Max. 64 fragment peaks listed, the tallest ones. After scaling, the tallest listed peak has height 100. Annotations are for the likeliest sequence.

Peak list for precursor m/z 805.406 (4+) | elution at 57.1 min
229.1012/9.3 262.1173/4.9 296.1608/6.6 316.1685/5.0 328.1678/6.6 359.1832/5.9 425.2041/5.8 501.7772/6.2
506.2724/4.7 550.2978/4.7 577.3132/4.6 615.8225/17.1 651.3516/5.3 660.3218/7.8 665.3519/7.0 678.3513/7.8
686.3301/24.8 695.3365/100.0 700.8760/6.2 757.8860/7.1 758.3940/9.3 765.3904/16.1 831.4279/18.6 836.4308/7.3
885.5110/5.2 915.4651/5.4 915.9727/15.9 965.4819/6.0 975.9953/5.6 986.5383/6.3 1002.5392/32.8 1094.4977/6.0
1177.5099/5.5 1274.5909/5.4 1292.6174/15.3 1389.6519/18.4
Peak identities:
* 506.2724 = y3+ +IW[+31.9898]R
* 577.3132 = y4+ +A
* 678.3513 = y5+ +T
* 765.3904 = y6+ +S
* 836.4308 = y7+ +A
* 965.4819 = y8+ +E
* 1094.4977 = y9+ +E
* 1292.6174 = y11+ +PT
* 1389.6519 = y12+ +P
* 695.3365 = y12++
* 1002.5392 = b9+
* 501.7772 = b9++
* 550.2978 = b10++ +P
* 615.8225 = b11++ +M
* 665.3519 = b12++ +V
* 700.8760 = b13++ +A
* 757.8860 = b14++ +N
* 831.4279 = b15++ +F
* 915.4651 = b17++ +PA
* 1274.5909 = y11-H2O+
* 686.3301 = y12-H2O++
* 229.1012 = internal PM
* 262.1173 = internal NF
* 296.1608 = internal PPT
* 316.1685 = internal FPA
* 328.1678 = internal PMV
* 425.2041 = internal PPTE
* 660.3218 = internal PMVANF
* 758.3940 = b14++ M+1
Putative IDs:
  RKGM[+15.9949]DTLALPMVANFPAPPTEEASTAIW[+31.9898]R 0.85
  something unlisted 0.15
Modified residues: oxidation on M4 and dioxidation on W28; Elemental formula: C141H224N38O44S2; Cleavages seen: 16 of 28; Protein match: Soluble lytic murein transglycosylase SdpA (sdpA, A0A0H3C7P1); Protein's organism: Caulobacter vibrioides; Precursor neutral mass: 3217.595 Da; Stretches of unproven order: R1-L9, P16-A17, P19-T20, I27-R29

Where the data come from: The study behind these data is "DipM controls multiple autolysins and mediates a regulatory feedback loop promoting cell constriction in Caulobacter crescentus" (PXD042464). Species: Caulobacter vibrioides. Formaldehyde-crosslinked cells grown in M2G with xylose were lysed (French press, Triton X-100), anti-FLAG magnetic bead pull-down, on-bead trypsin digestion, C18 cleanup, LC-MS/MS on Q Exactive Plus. Experimental condition: strain: NA1000 derivative; material: cells; extract: anti-FLAG co-immunoprecipitation after formaldehyde crosslinking. Enzymatic digestion was performed using trypsin. Which instrument and fragmentation? Q Exactive Plus and HCD.